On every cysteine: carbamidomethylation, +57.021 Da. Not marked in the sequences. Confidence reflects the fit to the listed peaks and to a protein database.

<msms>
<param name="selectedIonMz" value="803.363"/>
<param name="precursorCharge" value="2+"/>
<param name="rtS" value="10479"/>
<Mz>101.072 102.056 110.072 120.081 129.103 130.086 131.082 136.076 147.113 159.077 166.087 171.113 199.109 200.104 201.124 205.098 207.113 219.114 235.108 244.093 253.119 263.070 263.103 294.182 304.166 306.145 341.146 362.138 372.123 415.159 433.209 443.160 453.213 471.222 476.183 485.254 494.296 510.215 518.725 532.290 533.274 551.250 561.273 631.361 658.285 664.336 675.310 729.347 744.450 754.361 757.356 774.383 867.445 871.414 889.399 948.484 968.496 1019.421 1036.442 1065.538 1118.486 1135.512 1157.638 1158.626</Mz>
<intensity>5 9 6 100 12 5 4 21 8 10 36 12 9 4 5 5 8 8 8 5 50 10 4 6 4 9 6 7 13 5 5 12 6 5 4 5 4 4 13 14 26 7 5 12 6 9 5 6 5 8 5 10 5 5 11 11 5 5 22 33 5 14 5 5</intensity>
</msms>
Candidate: FGVEQNVDM[Oxidation]VFASF (confidence 99%)
PTMs: oxidation on M9
Molecular formula: C73H104N16O23S
Calculated mass: 1604.7181 Da
Intensity explained: 58%
Cleavages seen: 11 of 13
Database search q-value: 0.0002
Observed mass: 1604.711 Da
Cleavage: one end was not made by the enzyme
Order taken from the database: F1-G2, F11-A12
Labelled peaks: immonium Q (101.072) | immonium E (102.056) | immonium F (120.081) | internal AS-28 (131.082) | internal AS (159.077) | y1 (166.087) | b2 (205.098) | internal FA (219.114) | y2-18 (235.108) | y2 (253.119) | internal DM[Oxidation] (263.070) | b3 (304.166) | y3-18 (306.145) | internal VDM[Oxidation] (362.138) | b4 (433.209) | y4-18 (453.213) | y4 (471.222) | internal NVDM[Oxidation] (476.183) | a5 (533.274) | b5 (561.273) | b6-17 (658.285) | b6 (675.310) | b7-17 (757.356) | b7 (774.383) | b8 (889.399) | b9-17 (1019.421) | b9 (1036.442) | b10-17 (1118.486) | b10 (1135.512)

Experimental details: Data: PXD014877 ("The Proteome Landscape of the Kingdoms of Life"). The sample: organism: Gallus gallus; fraction: high-pH fraction 7. The protease here was trypsin. Acquired on Q Exactive with HCD.